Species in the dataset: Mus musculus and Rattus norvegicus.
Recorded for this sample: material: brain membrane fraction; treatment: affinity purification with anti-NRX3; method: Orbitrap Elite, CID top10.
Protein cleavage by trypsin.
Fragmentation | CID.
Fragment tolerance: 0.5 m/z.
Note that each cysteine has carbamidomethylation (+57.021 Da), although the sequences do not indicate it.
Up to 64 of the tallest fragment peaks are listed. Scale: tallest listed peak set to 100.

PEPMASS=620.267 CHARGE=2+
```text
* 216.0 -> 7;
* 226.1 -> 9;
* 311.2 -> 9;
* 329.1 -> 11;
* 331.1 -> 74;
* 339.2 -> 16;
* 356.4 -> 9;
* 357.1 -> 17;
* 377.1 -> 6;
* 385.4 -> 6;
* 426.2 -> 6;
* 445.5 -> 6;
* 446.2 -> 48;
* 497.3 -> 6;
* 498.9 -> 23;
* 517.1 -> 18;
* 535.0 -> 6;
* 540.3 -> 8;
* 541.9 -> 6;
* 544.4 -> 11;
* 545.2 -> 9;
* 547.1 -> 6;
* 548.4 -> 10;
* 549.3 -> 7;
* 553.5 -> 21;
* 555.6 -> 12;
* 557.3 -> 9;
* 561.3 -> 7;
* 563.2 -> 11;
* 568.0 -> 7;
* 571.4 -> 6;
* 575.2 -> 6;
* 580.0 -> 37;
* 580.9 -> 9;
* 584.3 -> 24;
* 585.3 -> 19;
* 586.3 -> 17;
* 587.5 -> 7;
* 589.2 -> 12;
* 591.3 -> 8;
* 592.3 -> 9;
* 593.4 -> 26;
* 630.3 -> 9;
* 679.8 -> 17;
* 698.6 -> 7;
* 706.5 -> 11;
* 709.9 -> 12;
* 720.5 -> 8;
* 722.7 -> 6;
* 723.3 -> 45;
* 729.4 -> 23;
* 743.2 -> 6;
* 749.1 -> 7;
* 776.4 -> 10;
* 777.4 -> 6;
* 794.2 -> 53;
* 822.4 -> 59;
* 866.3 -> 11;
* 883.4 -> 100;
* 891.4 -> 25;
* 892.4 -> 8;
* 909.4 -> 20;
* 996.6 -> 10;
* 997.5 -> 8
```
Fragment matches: 226.1 = b2-18, 329.1 = a3, 331.1 = y3, 339.2 = b3-18, 357.1 = b3, 446.2 = y4, 498.9 = y8^2+, 517.1 = b4, 591.3 = y5-18, 592.3 = y5-17, 723.3 = y6, 776.4 = b6-18, 794.2 = b6, 866.3 = y7-17, 883.4 = y7, 891.4 = b7-18, 909.4 = b7
Peptide call: (fo)-NTLCNYDPSK
Reliability: likely, 80%
Lower-ranked matches: NT(fo)LCNYDPSK, long shot, 10%
Neutral mass: 1238.519 Da